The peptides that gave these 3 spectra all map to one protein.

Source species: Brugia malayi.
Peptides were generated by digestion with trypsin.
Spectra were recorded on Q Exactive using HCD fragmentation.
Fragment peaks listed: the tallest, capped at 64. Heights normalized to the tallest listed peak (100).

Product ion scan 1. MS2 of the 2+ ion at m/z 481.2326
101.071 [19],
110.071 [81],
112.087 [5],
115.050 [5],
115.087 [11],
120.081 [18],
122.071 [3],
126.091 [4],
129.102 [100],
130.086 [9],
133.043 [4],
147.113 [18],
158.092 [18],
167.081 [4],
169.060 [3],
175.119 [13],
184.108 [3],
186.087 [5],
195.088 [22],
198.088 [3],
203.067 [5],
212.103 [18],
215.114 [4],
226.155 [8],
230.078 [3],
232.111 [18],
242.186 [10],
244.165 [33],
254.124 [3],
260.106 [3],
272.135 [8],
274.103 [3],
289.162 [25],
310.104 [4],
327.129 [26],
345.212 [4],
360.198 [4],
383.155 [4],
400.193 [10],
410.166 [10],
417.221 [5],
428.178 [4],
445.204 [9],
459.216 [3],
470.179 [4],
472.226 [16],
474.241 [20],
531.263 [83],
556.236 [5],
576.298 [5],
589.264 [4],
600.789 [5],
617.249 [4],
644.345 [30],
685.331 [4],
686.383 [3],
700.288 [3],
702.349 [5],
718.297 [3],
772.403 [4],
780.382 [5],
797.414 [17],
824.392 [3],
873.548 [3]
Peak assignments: 110.071 is immonium H | 120.081 is immonium F | 129.102 is y1-H2O | 130.086 is y1-NH3 | 147.113 is y1 | 195.088 is b2 | 226.155 is y2-H2O | 244.165 is y2 | 254.124 is a3 | 345.212 is y3 | 470.179 is b5 | 472.226 is precursor-H2O++ | 617.249 is b6 | 700.288 is b7-H2O | 718.297 is b7 | 824.392 is y8
Peptide call: HGSMGFTPK [99%]
Another precursor seems to contribute: LKPNDTQLGGQGGR, charge 3, m/z 480.92; its peaks: 175.119 is y1 | 242.186 is b2 | 289.162 is y3 | 417.221 is y4 | 474.241 is y5 | 531.263 is y6 | 644.345 is y7 | 772.403 is y8 | 797.414 is b7

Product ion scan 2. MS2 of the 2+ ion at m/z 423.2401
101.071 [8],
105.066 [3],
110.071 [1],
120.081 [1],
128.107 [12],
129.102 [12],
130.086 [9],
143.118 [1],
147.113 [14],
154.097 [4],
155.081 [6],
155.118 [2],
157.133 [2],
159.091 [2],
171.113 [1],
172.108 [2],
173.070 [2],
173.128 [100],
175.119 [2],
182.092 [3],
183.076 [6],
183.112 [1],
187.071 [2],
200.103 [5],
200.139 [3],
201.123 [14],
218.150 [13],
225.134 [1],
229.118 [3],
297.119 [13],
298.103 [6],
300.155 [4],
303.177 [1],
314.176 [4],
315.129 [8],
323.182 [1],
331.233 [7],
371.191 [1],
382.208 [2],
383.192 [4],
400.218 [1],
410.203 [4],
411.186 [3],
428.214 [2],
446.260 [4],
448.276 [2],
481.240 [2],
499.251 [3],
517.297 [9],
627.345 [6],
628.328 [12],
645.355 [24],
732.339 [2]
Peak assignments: 101.071 is immonium Q | 129.102 is y1-H2O | 130.086 is y1-NH3 | 147.113 is y1 | 172.108 is internal-QA-CO | 173.128 is a2 | 183.112 is b2-H2O | 187.071 is internal-AD | 200.103 is internal-QA | 200.139 is y2-H2O | 201.123 is b2 | 218.150 is y2 | 229.118 is internal-DL | 300.155 is internal-ADL | 314.176 is y6-H2O++ | 315.129 is internal-QAD | 323.182 is y6++ | 331.233 is y3 | 371.191 is internal-ADLA | 382.208 is b4-H2O | 383.192 is b4-NH3 | 400.218 is b4 | 428.214 is internal-IQAD | 446.260 is y4 | 517.297 is y5 | 627.345 is y6-H2O | 628.328 is b6 | 645.355 is y6
Peptide call: SIQADLAK [99%]

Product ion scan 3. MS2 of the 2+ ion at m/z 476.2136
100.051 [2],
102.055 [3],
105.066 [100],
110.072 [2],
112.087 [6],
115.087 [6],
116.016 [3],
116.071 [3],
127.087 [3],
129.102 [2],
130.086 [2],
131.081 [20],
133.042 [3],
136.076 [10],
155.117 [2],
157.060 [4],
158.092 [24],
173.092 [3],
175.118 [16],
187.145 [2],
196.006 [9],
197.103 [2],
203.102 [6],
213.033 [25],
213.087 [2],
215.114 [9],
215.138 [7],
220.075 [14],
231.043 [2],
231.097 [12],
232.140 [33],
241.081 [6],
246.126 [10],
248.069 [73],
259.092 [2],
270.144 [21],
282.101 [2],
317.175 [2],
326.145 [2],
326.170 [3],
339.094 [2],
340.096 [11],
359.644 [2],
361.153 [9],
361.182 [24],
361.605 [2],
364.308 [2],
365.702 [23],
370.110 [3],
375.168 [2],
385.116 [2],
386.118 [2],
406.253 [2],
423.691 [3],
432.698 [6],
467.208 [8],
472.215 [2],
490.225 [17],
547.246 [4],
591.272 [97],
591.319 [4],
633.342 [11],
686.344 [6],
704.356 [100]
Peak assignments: 102.055 is immonium E | 112.087 is immonium R-NH3 | 133.042 is immonium C(cam) | 158.092 is y1-NH3 | 175.118 is y1 | 187.145 is internal-LT-CO | 203.102 is internal-TE-CO | 213.087 is internal-TE-H2O | 215.114 is y2-NH3 | 215.138 is internal-LT | 220.075 is a2 | 231.097 is internal-TE | 232.140 is y2 | 241.081 is internal-EE-H2O | 248.069 is b2 | 259.092 is internal-EE | 361.153 is b3 | 361.182 is y3 | 375.168 is internal-C(cam)LT | 423.691 is y7-H2O++ | 432.698 is y7++ | 467.208 is precursor-H2O++ | 472.215 is y4-H2O | 490.225 is y4 | 591.272 is y5 | 686.344 is y6-H2O | 704.356 is y6
Peptide call: SC(cam)LTEEGR [99%]

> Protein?
60S ribosomal protein L3, putative (bma-rpl-3, A0A158PYZ0).

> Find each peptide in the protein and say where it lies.
HGSMGFTPK (45-53), SIQADLAK (179-186), SCLTEEGR (324-331).

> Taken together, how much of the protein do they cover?
Coverage = 25/430 residues = 6%.